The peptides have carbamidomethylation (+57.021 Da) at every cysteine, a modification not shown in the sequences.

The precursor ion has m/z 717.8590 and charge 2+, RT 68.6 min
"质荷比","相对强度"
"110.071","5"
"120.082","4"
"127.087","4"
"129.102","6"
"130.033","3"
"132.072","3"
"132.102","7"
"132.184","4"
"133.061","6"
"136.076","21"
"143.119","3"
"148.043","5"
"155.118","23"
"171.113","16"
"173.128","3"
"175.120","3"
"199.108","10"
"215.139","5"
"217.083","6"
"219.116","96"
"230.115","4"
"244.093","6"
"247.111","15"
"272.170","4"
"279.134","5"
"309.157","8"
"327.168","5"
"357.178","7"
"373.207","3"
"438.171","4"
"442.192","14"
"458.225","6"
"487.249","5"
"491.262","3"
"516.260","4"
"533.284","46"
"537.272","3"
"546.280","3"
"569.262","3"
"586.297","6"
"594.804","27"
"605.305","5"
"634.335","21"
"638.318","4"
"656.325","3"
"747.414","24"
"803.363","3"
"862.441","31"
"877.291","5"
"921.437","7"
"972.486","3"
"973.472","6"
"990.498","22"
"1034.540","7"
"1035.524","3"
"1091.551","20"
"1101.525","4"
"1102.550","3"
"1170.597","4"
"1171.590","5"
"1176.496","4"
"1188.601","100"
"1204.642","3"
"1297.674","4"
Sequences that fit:
#1 M(+15.99)VPTQDLTPGGFR (99%)
Calculated mass: 1433.6973 Da
Bonds covered: 8 of 12
Protein: Cytochrome c oxidase subunit 2 (mt-co2, Q9MIY7)
Protein positions: 122-134
Matched peaks:
| m/z | ion |
|---|---|
| 120.082 | imm(F) |
| 171.113 | int. PT-CO |
| 175.120 | y1 |
| 199.108 | int. PT |
| 215.139 | int. LT |
| 219.116 | a2 |
| 230.115 | int. TQ |
| 244.093 | int. QD |
| 247.111 | b2 |
| 309.157 | y6-NH3²⁺ |
| 327.168 | int. PTQ |
| 357.178 | int. QDL |
| 442.192 | int. PTQD |
| 458.225 | int. TQDL |
| 516.260 | y5-NH3 |
| 533.284 | y5 |
| 537.272 | y10-H2O²⁺ |
| 546.280 | y10²⁺ |
| 586.297 | y11-NH3²⁺ |
| 594.804 | y11²⁺ |
| 634.335 | y6 |
| 656.325 | int. PTQDLT |
| 747.414 | y7 |
| 862.441 | y8 |
| 972.486 | y9-H2O |
| 973.472 | y9-NH3 |
| 990.498 | y9 |
| 1091.551 | y10 |
| 1170.597 | y11-H2O |
| 1171.590 | y11-H2O M+1 |
| 1188.601 | y11 |

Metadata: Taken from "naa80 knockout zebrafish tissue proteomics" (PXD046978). This sample is of Danio rerio origin. Sample details: material: gut; genotype: wild type. The protease here was trypsin. Fragmentation: HCD; instrument: Orbitrap Exploris 480.